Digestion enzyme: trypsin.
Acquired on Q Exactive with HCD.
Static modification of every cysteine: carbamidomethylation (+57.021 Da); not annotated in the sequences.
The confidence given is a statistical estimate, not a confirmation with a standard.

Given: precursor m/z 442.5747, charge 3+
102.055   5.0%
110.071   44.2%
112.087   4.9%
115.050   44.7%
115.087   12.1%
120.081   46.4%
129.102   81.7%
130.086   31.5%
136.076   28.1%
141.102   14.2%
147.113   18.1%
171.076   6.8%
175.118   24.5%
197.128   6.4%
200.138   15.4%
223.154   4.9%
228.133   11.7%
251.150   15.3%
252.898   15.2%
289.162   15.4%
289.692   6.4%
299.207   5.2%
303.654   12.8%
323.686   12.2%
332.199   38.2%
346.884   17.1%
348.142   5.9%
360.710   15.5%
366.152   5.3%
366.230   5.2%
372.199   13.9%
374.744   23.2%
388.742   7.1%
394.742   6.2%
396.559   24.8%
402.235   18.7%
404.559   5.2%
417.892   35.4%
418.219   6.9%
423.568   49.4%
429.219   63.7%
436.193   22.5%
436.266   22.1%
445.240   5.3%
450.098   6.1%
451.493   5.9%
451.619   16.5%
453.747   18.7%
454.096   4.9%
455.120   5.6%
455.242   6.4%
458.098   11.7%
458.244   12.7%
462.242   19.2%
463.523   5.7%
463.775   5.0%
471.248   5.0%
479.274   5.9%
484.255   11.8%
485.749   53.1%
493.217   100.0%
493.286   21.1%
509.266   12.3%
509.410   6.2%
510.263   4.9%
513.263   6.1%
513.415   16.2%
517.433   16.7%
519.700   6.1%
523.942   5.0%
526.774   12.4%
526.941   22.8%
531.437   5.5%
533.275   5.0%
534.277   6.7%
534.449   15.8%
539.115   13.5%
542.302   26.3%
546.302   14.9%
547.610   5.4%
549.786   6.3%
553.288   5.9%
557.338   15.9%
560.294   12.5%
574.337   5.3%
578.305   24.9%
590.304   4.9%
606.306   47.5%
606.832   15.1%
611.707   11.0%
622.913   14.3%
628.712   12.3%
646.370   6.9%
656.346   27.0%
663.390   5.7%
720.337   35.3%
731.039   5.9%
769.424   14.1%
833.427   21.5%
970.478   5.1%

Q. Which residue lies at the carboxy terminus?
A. It is arginine (R).

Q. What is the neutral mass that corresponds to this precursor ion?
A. Mass (neutral) 1324.702 Da, computed as (m/z − 1.00728) × 3.

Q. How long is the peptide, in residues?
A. Number of residues: 10.

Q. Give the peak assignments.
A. Imm-H 110.07, Imm-R-NH3 112.09, y1 175.12, y2 289.16, y5^2 303.65, b5^2 360.71, y3-CH4SO 372.20, y4-CH4SO 429.22, y3 436.19, y8-CH4SO^2 453.75, y8^2 485.75, y4 493.22, b3 493.29, y5-CH4SO 542.30, y5 606.31, y6-CH4SO 656.35, y6 720.34, y7-CH4SO 769.42, y7 833.43, y8 970.48

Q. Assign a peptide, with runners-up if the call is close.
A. {"LK[GG]HLNLGM[Oxidation]NR": "very strong, 99%"}

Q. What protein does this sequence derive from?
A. Ras suppressor protein 1 (Rsu1, Q01730), residues 88 to 97.

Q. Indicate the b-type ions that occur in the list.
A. b3 and b5.

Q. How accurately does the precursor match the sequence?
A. The m/z should be 442.5751 in theory, so the error is -0.8 ppm.